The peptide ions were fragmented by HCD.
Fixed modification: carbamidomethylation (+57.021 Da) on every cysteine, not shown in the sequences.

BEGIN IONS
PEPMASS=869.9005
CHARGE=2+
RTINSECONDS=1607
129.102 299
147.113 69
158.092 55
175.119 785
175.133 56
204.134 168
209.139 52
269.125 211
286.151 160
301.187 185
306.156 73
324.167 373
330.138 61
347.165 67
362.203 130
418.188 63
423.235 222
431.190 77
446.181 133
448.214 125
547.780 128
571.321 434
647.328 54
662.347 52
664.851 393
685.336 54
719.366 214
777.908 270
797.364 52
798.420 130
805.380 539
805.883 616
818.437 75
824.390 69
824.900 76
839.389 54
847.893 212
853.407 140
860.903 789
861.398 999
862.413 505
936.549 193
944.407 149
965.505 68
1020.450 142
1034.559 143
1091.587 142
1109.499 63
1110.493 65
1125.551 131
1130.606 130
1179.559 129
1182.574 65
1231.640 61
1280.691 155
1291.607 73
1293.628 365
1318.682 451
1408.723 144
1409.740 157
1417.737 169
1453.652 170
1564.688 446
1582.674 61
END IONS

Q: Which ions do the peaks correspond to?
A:
  175.119 y(1) +R
  347.165 y(3) +GD
  448.214 y(4) +T
  662.347 y(6) +TI
  719.366 y(7) +G
  818.437 y(8) +V
  965.505 y(9) +F
  1125.551 y(10) +C
  1293.628 y(12) +PA
  647.328 y(12)²⁺
  1453.652 y(13) +C
  805.380 y(14)²⁺ +R
  286.151 b(2) +ER
  446.181 b(3) +C
  1020.450 b(8)
  1291.607 b(11) +GTI
  1564.688 b(14) +TGD
  158.092 y(1)-NH3
  330.138 y(3)-NH3
  431.190 y(4)-NH3
  1179.559 y(11)-NH3
  269.125 b(2)-NH3
  418.188 a(3)
  860.903 p-H2O²⁺
  861.398 p-NH3²⁺
  805.883 y(14)²⁺ M+1

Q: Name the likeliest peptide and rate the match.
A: ERCPACFVGTITGDR (prob. 99%)

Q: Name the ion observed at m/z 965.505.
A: The ion observed at m/z 965.505 is y(9). It represents the last 9 residues (FVGTITGDR), charge 1+.

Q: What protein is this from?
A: Phosphoribosylformylglycinamidine synthase (PFAS, O15067), residues 582 to 596.

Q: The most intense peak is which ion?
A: m/z 861.398 is identified as p-NH3²⁺, representing the whole peptide after loss of ammonia.